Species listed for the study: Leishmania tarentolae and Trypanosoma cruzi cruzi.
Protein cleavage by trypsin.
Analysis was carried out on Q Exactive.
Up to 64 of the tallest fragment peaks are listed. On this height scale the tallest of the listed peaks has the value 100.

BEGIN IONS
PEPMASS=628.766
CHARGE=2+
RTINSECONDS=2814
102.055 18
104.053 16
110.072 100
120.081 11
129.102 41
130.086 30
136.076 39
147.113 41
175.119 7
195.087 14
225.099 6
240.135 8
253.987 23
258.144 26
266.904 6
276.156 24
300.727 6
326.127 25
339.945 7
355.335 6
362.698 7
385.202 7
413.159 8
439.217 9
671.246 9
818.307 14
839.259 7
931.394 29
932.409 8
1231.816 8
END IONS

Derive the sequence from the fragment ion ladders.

The precursor has m/z 628.766 and charge 2+, which gives a neutral mass of 1255.517 Da.

The y-ion series, read from the C-terminus, with a start of 19.018 (water plus a proton):
y1 147.113: +128.095 = K
y2 276.156: +129.043 = E
y3 439.217: +163.061 = Y
y 931.394: +492.177 = a gap of unknown composition
From the final y ion to the full peptide (MH+): 325.13 = a gap of unknown composition

b ladder (N-terminus first), start = proton (1.007):
b 326.127: +325.120 = a gap of unknown composition
b 413.159: +87.032 = S
b 671.246: +258.087 = perhaps E + E
b 818.307: +147.061 = F
Gap from the last b ion to MH+ - H2O: 420.21 = a gap of unknown composition

The steps fix <325.120>S<258.087>FYEK, where a mass stands for residues that they leave open.

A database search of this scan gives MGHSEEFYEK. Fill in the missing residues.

MGH weighs 325.121, for the gap of 325.120.
EE weighs 258.085, for the gap of 258.087.
The whole peptide comes to 1255.518 Da, against 1255.517 measured.

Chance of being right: 99%
What each peak is: 147.113 y1, 276.156 y2, 439.217 y3, 931.394 y7, 326.127 b3, 413.159 b4, 671.246 b6, 818.307 b7, 129.102 y1-H2O, 130.086 y1-NH3, 258.144 y2-H2O, 195.087 internal-GH, 225.099 internal-HS, 102.055 Imm-E, 104.053 Imm-M, 110.072 Imm-H, 120.081 Imm-F, 136.076 Imm-Y